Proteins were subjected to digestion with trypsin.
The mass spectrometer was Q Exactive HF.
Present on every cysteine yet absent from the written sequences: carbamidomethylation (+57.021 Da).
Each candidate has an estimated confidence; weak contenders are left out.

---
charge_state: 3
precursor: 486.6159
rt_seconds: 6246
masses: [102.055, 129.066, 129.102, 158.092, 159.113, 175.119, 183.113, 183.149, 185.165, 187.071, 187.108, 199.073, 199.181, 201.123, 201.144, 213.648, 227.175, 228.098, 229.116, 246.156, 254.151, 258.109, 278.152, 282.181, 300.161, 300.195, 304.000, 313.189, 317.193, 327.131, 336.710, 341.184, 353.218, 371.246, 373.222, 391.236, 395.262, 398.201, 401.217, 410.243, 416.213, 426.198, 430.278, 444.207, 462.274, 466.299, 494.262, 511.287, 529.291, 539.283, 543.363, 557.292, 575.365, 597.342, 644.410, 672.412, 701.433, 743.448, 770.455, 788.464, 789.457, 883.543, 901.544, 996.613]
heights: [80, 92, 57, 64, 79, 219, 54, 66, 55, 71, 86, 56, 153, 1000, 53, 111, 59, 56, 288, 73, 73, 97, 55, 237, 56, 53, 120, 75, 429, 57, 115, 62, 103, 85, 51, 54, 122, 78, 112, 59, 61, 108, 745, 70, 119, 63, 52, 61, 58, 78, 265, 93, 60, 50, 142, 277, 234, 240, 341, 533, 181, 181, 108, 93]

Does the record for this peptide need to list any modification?
No, none to report.

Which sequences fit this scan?
AGESVLISGTILAAR
Probability: 0.99
Next best: -

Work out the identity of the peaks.
  102.055 imm(E)
  129.066 b2
  158.092 y1-17
  159.113 internal-SV-28
  175.119 y1
  183.113 internal-IS-18
  187.071 internal-GE
  187.108 internal-SV
  199.181 internal-LI-28
  201.123 internal-IS
  227.175 internal-LI
  246.156 y2
  258.109 b3
  317.193 y3
  327.131 b4-18
  416.213 a5
  426.198 b5-18
  430.278 y4
  444.207 b5
  539.283 b6-18
  543.363 y5
  557.292 b6
  644.410 y6
  701.433 y7
  770.455 y8-18
  788.464 y8
  883.543 y9-18
  901.544 y9
  996.613 y10-18
Probable second peptide in the scan: DIAPLALMK (2+, m/z 486.28): b2 229.116, y2 278.152, y3 391.236, y4 462.274, y6 672.412, y7 743.448